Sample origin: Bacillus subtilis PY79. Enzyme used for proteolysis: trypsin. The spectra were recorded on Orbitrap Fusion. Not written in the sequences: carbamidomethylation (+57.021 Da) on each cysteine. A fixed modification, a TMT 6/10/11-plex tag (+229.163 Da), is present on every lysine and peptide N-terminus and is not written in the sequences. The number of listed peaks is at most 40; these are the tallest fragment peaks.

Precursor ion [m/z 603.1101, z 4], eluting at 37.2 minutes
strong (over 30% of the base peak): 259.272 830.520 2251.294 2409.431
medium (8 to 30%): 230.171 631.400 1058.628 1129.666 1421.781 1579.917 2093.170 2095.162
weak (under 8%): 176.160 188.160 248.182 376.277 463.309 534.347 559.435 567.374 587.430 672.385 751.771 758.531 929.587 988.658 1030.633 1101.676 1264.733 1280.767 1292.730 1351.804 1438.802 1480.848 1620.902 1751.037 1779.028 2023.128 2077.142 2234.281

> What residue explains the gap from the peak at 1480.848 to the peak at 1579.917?
The spacing comes out at 99.069. That corresponds to valine (V), residue mass 99.068.

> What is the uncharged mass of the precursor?
Neutral mass: 2408.411 Da; formula: (m/z − 1.00728) × 4.

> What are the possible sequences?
{"KQDVEAYEKPASK": "99%"}

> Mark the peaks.
376.277: y1 +K, 463.309: y2 +S, 534.347: y3 +A, 631.400: y4 +P, 988.658: y5 +K, 1280.767: y7 +YE, 1351.804: y8 +A, 1480.848: y9 +E, 1579.917: y10 +V, 587.430: b1 +K, 830.520: b3 +QD, 929.587: b4 +V, 1058.628: b5 +E, 1129.666: b6 +A, 1292.730: b7 +Y, 1421.781: b8 +E, 1779.028: b9 +K, 559.435: a1, 1030.633: a5, 1101.676: a6, 1264.733: a7, 1751.037: a9, 2409.431: precursor, 230.171: intact tag

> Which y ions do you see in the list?
y1, y2, y3, y4, y5, y7, y8, y9 and y10.

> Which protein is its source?
Dihydrolipoyllysine-residue succinyltransferase component of 2-oxoglutarate dehydrogenase complex (odhB, P16263), residues 153 to 165.

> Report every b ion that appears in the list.
b1, b3, b4, b5, b6, b7, b8 and b9.